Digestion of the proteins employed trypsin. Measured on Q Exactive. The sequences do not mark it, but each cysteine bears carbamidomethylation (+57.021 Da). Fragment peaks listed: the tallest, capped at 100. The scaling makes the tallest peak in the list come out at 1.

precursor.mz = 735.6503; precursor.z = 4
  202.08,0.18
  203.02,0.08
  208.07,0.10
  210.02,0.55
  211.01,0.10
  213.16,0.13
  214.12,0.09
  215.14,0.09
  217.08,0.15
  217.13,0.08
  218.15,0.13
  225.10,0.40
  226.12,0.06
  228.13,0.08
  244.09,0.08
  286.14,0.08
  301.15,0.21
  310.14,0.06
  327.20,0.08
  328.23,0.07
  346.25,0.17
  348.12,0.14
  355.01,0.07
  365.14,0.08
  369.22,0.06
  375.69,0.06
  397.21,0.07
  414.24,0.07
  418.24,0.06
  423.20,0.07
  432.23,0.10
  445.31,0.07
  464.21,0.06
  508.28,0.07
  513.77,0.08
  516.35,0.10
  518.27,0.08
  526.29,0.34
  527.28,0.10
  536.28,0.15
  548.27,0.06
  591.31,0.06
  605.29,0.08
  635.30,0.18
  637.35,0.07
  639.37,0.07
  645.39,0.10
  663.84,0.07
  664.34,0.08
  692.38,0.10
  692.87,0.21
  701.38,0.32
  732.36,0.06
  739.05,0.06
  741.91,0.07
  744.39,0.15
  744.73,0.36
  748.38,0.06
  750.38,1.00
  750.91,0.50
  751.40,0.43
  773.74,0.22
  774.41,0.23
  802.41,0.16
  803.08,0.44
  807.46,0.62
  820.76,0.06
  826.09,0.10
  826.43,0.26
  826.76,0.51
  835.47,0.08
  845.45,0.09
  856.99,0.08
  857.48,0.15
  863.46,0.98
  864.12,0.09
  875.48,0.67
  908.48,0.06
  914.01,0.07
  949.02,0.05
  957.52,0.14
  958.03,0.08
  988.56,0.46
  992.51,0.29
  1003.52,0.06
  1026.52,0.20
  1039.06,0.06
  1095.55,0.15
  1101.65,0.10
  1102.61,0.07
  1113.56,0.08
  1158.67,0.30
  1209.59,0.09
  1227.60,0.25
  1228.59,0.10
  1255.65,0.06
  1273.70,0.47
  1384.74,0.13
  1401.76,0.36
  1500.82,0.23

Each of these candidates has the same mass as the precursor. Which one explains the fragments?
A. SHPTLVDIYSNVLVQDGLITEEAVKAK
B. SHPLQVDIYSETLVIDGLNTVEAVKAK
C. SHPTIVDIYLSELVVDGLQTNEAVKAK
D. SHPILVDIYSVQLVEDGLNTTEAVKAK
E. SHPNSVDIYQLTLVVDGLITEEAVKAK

Answer A: SHPTLVDIYSNVLVQDGLITEEAVKAK. b and y ions matched in the spectrum: 32 for A, 8 for B, 19 for C, 7 for D and 13 for E.

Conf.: 99%
Labelled peaks:
- y(2), 218.15
- y(3), 346.25
- y(4), 445.31
- y(5), 516.35
- y(6), 645.39
- y(8), 875.48
- y(9), 988.56
- y(10), 1101.65
- y(11), 1158.67
- y(12), 1273.70
- y(12)++, 637.35
- y(13), 1401.76
- y(13)++, 701.38
- y(14), 1500.82
- y(14)++, 750.91
- y(15)++, 807.46
- y(16)++, 856.99
- y(17)++, 914.01
- y(18)++, 957.52
- y(19)++, 1039.06
- b(2), 225.10
- b(4), 423.20
- b(5), 536.28
- b(7), 750.38
- b(7)++, 375.69
- b(8), 863.46
- b(8)++, 432.23
- b(9), 1026.52
- b(9)++, 513.77
- b(10), 1113.56
- b(11), 1227.60
- b(12)++, 663.84
- y(8)-H2O, 857.48
- y(13)-NH3, 1384.74
- y(13)-H2O++, 692.38
- y(13)-NH3++, 692.87
- y(14)-H2O++, 741.91
- y(18)-NH3++, 949.02
- b(5)-H2O, 518.27
- b(7)-H2O, 732.36
- b(8)-H2O, 845.45
- b(10)-H2O, 1095.55
- b(10)-H2O++, 548.27
- b(11)-H2O, 1209.59
- b(11)-H2O++, 605.29
- a(8), 835.47
- internal-SN, 202.08
- internal-LV, 213.16
- internal-NV, 214.12
- internal-TL, 215.14
- internal-VQ, 228.13
- internal-QD, 244.09
- internal-DGL, 286.14
- internal-SNV, 301.15
- internal-NVL, 327.20
- internal-YSN, 365.14
- internal-YSNV, 464.21
- internal-PTLVD, 526.29
- internal-PTLVDI, 639.37
- b(12)++ isotope, 664.34